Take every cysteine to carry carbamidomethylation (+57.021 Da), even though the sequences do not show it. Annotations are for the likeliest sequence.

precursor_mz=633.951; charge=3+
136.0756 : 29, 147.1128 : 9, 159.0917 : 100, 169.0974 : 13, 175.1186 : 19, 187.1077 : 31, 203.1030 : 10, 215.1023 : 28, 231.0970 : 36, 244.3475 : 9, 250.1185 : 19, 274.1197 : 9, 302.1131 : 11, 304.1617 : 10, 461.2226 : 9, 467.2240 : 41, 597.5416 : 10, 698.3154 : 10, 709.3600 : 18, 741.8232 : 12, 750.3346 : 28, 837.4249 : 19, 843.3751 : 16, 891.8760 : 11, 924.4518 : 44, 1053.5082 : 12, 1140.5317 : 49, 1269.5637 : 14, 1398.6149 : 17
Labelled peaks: 175.1186 is y(1) +R, 304.1617 is y(2) +E, 467.2240 is y(3) +Y, 709.3600 is y(4) +K[GG], 837.4249 is y(5) +Q, 924.4518 is y(6) +S, 1053.5082 is y(7) +E, 1140.5317 is y(8) +S, 1269.5637 is y(9) +E, 1398.6149 is y(10) +E, 750.3346 is y(11)^2 +T, 843.3751 is y(12)^2 +W, 215.1023 is b(2) +VD, 741.8232 is y(11)-NH3^2, 891.8760 is y(13)-H2O^2, 187.1077 is a(2), 203.1030 is internal-TE-CO, 231.0970 is internal-TE, 274.1197 is internal-DW-CO, 302.1131 is internal-DW, 136.0756 is imm. Y, 159.0917 is imm. W
Best match: VDWTEESESQK[GG]YER 0.99
Modifications: a diglycine remnant of ubiquitin on K11; Monoisotopic mass: 1898.8282 Da; Matched intensity: 88%; Backbone bonds with an ion: 12 of 13; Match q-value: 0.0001; Protein: BLOC-2 complex member HPS3 (Hps3, Q91VB4); Position in protein: 589-602; Protein's organism: Mus musculus; Measured neutral mass: 1898.831 Da; Residues the ladder does not order: V1-D2

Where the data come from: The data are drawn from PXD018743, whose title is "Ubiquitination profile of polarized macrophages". Organism of origin: Mus musculus. Sample conditions: material: macrophages; treatment: vehicle (PBS); extract: K-ε-GG ubiquitin remnant peptide enrichment. Protein cleavage by trypsin. Tandem mass spectra were obtained on Q Exactive by means of HCD fragmentation.